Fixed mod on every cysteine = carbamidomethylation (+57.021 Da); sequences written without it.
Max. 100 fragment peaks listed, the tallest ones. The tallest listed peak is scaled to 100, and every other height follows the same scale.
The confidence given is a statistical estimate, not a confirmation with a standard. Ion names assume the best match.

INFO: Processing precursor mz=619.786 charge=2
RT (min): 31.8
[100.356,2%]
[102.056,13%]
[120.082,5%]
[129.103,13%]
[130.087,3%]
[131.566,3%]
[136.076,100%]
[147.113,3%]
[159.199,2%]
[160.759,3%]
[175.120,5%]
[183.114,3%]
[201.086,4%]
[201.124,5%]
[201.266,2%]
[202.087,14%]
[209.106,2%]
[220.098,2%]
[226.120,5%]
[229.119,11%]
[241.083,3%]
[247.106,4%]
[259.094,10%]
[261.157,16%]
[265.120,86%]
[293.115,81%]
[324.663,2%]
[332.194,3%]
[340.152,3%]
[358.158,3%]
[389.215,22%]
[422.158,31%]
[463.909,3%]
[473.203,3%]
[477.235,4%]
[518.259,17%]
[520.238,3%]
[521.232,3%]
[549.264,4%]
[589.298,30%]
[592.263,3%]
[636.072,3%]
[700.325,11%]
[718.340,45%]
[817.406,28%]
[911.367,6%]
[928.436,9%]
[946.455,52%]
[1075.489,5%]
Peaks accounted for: 147.113 -> y1+, 261.157 -> y2+, 332.194 -> y3+, 389.215 -> y4+, 518.259 -> y5+, 589.298 -> y6+, 718.340 -> y7+, 817.406 -> y8+, 946.455 -> y9+, 1075.489 -> y10+, 293.115 -> b2+, 422.158 -> b3+, 521.232 -> b4+, 129.103 -> y1-H2O+, 130.087 -> y1-NH3+, 700.325 -> y7-H2O+, 928.436 -> y9-H2O+, 265.120 -> a2+, 201.086 -> int EA, 201.124 -> int EV-CO, 229.119 -> int EV, 241.083 -> int EE-H2O, 259.094 -> int EE, 102.056 -> imm. E, 136.076 -> imm. Y
Rank 1: YEEVEAEGANK
Reliability: 99%
PTMs: none; Share of listed intensity explained: 87%; Bonds covered: 10 of 10; Taxon: Homo sapiens; Measured neutral mass: 1237.557 Da

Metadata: The sample derives from Homo sapiens. Fragmentation used: HCD.